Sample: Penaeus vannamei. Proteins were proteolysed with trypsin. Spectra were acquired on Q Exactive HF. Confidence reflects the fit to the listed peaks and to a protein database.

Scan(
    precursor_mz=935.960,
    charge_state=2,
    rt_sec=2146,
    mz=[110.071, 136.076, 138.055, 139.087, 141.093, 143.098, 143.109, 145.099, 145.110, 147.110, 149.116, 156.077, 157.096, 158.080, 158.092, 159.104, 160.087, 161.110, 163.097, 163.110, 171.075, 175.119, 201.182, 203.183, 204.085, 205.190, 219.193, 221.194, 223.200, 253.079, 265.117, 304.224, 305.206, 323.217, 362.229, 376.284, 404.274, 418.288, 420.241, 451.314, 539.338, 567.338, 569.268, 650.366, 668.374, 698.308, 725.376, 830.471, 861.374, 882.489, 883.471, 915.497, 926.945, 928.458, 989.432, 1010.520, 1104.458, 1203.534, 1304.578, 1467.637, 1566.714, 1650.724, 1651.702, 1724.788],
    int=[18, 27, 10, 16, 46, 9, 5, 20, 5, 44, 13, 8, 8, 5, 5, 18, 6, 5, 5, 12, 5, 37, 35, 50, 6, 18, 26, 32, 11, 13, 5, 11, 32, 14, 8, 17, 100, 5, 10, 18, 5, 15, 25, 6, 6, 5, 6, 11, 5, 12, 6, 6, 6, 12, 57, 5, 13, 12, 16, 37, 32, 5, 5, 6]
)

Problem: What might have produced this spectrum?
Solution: (itraq8)-VYTVDGAYEGSSYR, 0.99

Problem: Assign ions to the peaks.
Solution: 175.119 -> y1 | 569.268 -> y5 | 698.308 -> y6 | 861.374 -> y7 | 989.432 -> y9 | 1104.458 -> y10 | 1203.534 -> y11 | 1304.578 -> y12 | 1467.637 -> y13 | 567.338 -> b2 | 882.489 -> b5 | 158.092 -> y1-NH3 | 376.284 -> a1 | 926.945 -> p-H2O++ | 136.076 -> immonium Y

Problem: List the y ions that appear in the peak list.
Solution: y1, y5, y6, y7, y9, y10, y11, y12 and y13.

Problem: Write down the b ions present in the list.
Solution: b2 and b5.

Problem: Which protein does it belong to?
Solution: Sphingomyelin phosphodiesterase (C7M84_008953, A0A3R7PI37), residues 419 to 432.